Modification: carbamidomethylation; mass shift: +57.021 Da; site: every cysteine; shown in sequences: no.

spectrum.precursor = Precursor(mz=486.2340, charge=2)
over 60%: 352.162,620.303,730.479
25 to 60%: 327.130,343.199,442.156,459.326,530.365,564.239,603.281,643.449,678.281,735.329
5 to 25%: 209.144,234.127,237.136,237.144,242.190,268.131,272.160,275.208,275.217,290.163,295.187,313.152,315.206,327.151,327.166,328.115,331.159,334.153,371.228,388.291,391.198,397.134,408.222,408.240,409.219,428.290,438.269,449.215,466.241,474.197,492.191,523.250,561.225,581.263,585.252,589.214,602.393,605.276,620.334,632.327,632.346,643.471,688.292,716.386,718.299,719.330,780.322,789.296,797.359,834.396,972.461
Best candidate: HVDPDNFK
Probability: 99%
Other possibilities: n/a
PTMs: none; Chemical formula: C43H62N12O14; Mass error: +2.7 ppm; Matched intensity: 46%; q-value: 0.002; Measured neutral mass: 970.453 Da; Peptide ends: one end was not made by the enzyme; Stretches of unproven order: F7-K8
Ion assignments: 237.136 (b(2)) | 327.130 (internal-PDN) | 328.115 (internal-DPD) | 334.153 (b(3)-H2O) | 352.162 (b(3)) | 391.198 (y(3)-NH3) | 408.222 (y(3)) | 442.156 (internal-DPDN) | 449.215 (b(4)) | 474.197 (internal-PDNF) | 523.250 (y(4)) | 564.239 (b(5)) | 603.281 (y(5)-NH3) | 620.303 (y(5)) | 678.281 (b(6)) | 718.299 (y(6)-NH3) | 735.329 (y(6)) | 834.396 (y(7))

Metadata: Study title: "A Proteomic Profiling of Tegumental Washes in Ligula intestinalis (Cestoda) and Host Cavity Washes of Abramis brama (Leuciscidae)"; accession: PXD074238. The study characterises the host–parasite interface between Ligula intestinalis plerocercoids and their fish host, the common bream. Proteomes of tegumental washes from the parasite surface and of body cavity washes from infected and uninfected bream were compared, with each sample run in duplicate. The sample: extract: PBS wash with protease inhibitors. The digesting enzyme was trypsin. For these measurements the instrument was timsTOF Pro.